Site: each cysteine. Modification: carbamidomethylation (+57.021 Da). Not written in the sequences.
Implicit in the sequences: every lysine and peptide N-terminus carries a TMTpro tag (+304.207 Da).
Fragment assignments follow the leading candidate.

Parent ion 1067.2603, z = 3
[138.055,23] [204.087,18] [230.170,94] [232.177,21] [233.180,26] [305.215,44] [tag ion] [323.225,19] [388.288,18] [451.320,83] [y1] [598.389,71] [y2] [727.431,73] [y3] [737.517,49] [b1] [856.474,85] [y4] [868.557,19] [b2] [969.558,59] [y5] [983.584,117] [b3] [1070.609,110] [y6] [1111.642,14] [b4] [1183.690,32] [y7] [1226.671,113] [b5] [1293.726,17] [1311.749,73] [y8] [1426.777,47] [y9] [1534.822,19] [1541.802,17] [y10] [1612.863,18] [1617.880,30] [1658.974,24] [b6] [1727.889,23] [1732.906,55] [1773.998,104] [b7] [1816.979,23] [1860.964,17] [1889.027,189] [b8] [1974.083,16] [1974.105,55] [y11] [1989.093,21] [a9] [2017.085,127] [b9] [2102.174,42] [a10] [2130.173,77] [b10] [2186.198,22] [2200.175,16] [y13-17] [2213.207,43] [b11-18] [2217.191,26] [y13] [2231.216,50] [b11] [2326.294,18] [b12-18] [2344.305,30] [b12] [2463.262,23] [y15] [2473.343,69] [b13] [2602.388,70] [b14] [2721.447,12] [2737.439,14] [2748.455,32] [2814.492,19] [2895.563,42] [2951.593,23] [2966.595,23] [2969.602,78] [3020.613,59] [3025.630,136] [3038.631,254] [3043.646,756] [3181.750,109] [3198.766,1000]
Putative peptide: KMDQDKDDQITLEEFK
Certainty: high
Modifications: only the fixed ones; Elemental formula: C116[13C]28H235N25[15N]8O44S; Monoisotopic mass: 3198.7589 Da; Share of listed intensity explained: 40%; Bonds covered: 15 of 15; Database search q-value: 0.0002; Protein match: Hippocalcin-like protein 4 (Hpcal4, P35332); Protein positions: 157-172; Taxon: Rattus norvegicus; Neutral mass: 3198.759 Da; Order not fixed by the main ion series: none

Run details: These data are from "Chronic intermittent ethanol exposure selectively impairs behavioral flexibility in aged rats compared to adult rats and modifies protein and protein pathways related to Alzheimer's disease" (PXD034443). organism=Rattus norvegicus. The protein sample was treated with trypsin for digestion. Instrument | Q Exactive HF.